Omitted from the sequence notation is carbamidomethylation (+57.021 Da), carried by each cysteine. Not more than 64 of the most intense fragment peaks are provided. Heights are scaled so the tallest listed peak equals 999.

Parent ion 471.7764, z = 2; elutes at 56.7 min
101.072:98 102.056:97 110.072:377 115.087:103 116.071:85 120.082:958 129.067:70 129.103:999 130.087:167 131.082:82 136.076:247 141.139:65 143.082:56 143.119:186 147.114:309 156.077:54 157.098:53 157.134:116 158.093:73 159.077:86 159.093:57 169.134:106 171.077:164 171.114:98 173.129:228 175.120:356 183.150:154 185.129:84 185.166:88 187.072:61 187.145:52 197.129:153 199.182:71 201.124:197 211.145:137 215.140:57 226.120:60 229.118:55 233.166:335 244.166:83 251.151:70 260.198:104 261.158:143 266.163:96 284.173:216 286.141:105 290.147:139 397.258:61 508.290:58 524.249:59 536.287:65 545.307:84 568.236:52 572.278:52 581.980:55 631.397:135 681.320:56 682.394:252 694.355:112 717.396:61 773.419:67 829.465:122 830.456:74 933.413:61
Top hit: LFGEVLHK (confidence 0.98)
Elemental formula: C45H71N11O11
Mass error: +5.1 ppm
Matched intensity: 46%
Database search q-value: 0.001
Protein: Proteasome regulatory particle lid subunit (RPN3, A0A1D8PD15)
Neutral mass: 941.538 Da
Fragment ions:
E immonium: 102.056
H immonium: 110.072
F immonium: 120.082
y1-H2O: 129.103
y1-NH3: 130.087
y1: 147.114
a2: 233.166
b2: 261.158
y2-H2O: 266.163
y2: 284.173
int. GEV: 286.141
y3: 397.258
y6: 682.394
y7: 829.465

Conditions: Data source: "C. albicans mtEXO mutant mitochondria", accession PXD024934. The sample analysed here came from Candida albicans. Conditions of this sample: material: isolated mitochondria; extract: FASP trypsin digest. The digestion used trypsin. Mass spectrometer LTQ Orbitrap Elite, fragmentation HCD.